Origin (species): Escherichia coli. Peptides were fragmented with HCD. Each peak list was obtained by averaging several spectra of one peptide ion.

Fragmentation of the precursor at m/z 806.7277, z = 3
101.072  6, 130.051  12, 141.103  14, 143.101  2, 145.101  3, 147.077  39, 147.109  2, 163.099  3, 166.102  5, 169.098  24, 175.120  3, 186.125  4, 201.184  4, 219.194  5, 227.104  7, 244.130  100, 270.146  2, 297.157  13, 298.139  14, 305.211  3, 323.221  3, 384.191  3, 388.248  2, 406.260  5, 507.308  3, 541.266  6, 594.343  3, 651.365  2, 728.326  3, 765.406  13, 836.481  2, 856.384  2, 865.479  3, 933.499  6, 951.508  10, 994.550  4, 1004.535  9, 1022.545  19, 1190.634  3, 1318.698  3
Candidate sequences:
#1 (+304.21)-TTSGNVSAPAQSTQDGAPAEPQ - 0.99
Modified residues: an iTRAQ 8-plex tag on the N-terminus
Matched intensity: 87%
Peak identities: y(2) = 244.13; y(1) = 147.08; int. AP = 169.10; b(8) = 1022.55; int. AP-28 = 141.10; int. PAE = 298.14; b(5) = 765.41; int. PAQ = 297.16; y(1)-17 = 130.05; b(7) = 951.51; b(8)-18 = 1004.54; y(2)-17 = 227.10; Q immonium = 101.07; b(7)-18 = 933.50; y(5) = 541.27; b(1) = 406.26; a(8) = 994.55; b(10) = 1190.63; b(2) = 507.31; b(3) = 594.34; tag ion = 305.21; int. PAQS = 384.19; b(11) = 1318.70; b(4) = 651.37